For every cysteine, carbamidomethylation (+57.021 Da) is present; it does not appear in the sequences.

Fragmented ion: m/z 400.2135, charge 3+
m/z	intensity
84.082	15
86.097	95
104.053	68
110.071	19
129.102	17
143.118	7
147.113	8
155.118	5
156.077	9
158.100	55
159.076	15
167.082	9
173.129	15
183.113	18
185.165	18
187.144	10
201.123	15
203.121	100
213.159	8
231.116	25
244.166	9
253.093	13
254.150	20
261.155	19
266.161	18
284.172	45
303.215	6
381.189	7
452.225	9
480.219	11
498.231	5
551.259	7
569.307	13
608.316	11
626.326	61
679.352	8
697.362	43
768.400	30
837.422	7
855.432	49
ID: MVLSAAGGIDHK (confidence 99%)
Mods: none
Precursor mass error: +0.9 ppm
Bond coverage: 8 of 11
From protein: Mitochondrial-processing peptidase subunit beta (A0A3Q0KC72)
Organism: Schistosoma mansoni
Neutral mass: 1197.619 Da
Fragment assignments:
a2	203.121
imm. L/I	86.097
imm. M	104.053
y6	626.326
y9	855.432
y2	284.172
y7	697.362
y8	768.400
b2	231.116
imm. H	110.071
internal VL-CO	185.165
internal LS-H2O	183.113
y2-H2O	266.161
y1-H2O	129.102
internal LS-CO	173.129
imm. K-NH3	84.082
internal LS	201.123
internal SA	159.076
y5	569.307
internal DH	253.093
y6-H2O	608.316
y7-H2O	679.352
y1	147.113
internal VL	213.159
y3-H2O	381.189
y9-H2O	837.422

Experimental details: Source species: Schistosoma mansoni. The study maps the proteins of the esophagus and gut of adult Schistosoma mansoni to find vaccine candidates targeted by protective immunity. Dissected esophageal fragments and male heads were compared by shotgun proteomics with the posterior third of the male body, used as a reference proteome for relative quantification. Recorded for this sample: material: esophageal fragment; time: adult, 45 days after mouse infection. Enzymatic digestion was performed using trypsin.